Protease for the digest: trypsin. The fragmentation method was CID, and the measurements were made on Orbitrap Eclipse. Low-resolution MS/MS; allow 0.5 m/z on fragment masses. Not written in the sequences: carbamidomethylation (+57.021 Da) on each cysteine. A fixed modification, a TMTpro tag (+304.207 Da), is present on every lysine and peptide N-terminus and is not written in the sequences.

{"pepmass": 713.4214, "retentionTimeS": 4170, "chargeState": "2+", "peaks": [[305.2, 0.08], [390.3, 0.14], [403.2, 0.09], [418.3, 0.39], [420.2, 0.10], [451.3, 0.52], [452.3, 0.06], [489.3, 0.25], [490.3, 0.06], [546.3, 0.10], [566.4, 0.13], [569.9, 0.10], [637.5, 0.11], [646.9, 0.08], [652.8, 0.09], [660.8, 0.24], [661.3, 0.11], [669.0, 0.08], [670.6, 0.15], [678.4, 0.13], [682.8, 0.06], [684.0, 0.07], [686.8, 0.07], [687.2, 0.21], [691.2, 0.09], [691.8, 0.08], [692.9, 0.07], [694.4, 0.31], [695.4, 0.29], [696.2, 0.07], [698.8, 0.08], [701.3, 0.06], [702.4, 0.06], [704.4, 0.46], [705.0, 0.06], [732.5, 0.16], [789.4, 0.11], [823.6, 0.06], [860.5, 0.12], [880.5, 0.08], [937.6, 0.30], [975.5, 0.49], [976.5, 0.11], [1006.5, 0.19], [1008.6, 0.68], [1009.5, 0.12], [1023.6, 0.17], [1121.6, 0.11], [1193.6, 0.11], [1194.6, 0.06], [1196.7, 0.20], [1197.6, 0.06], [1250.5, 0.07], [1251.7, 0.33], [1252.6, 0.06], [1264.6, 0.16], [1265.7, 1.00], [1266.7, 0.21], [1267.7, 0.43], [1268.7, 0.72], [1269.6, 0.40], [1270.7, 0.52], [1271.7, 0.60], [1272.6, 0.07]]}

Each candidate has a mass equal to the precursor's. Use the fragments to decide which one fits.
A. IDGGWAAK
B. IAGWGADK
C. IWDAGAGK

B
How many b and y ions match? 6 for A, 14 for B and 4 for C.

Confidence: 0.99
What each peak is:
1008.6 y(7)
451.3 y(1)
975.5 b(7)
704.4 parent-H2O^2
418.3 b(1)
694.4 y(4)
937.6 y(6)
489.3 b(2)
732.5 b(4)
390.3 a(1)
566.4 y(2)
1009.5 y(7) 13C
860.5 b(6)
637.5 y(3)
976.5 b(7) 13C
789.4 b(5)
546.3 b(3)
880.5 y(5)
490.3 b(2) 13C
452.3 y(1) 13C